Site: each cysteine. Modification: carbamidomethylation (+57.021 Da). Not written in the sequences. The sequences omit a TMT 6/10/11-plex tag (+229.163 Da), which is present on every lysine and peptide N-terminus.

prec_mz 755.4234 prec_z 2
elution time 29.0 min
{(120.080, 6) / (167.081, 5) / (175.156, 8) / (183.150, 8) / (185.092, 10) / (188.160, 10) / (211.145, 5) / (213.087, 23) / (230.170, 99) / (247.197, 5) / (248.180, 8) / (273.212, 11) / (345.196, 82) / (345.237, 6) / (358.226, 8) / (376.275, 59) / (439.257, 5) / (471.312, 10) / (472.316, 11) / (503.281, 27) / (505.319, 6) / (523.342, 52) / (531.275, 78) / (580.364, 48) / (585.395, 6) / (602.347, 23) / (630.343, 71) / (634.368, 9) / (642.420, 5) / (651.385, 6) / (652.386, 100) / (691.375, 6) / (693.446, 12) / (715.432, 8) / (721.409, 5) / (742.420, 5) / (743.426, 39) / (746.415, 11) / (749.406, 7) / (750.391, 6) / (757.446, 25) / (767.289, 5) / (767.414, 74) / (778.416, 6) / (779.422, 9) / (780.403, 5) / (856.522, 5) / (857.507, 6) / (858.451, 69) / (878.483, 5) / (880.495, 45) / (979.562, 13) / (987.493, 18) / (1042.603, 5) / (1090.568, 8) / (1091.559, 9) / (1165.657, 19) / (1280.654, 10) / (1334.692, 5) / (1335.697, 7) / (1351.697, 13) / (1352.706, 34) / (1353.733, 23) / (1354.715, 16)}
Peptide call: DWVLN(deam)EFK
Probability correct: 99%
Next best: n/a
Elemental formula: C66[13C]8H110N12[15N]2O19; Theoretical neutral mass: 1508.8281 Da; Mass error: +2.8 ppm; Explained intensity: 67%; Backbone bonds with an ion: 7 of 7; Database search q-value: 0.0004; Neutral mass: 1508.832 Da
Annotated peaks: 120.080 is imm. F, 230.170 is tag ion, 345.196 is b1, 376.275 is y1, 503.281 is a2, 523.342 is y2, 531.275 is b2, 602.347 is a3, 630.343 is b3, 634.368 is y3-18, 652.386 is y3, 715.432 is a4, 743.426 is b4, 746.415 is parent-18^2, 749.406 is y4-18, 750.391 is y4-17, 767.414 is y4, 858.451 is b5, 880.495 is y5, 979.562 is y6, 987.493 is b6

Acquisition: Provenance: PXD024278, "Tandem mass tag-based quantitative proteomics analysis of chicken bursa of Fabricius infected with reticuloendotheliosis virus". Sample species: Gallus gallus. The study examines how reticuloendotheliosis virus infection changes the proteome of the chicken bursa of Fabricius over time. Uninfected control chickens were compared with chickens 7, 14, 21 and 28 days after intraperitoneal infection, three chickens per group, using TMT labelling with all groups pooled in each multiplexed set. Sample details: strain: specific-pathogen-free chicken; material: bursa of Fabricius; fraction: 8. The protein sample was treated with trypsin for digestion. Instrument: Q Exactive Plus; fragmentation: HCD.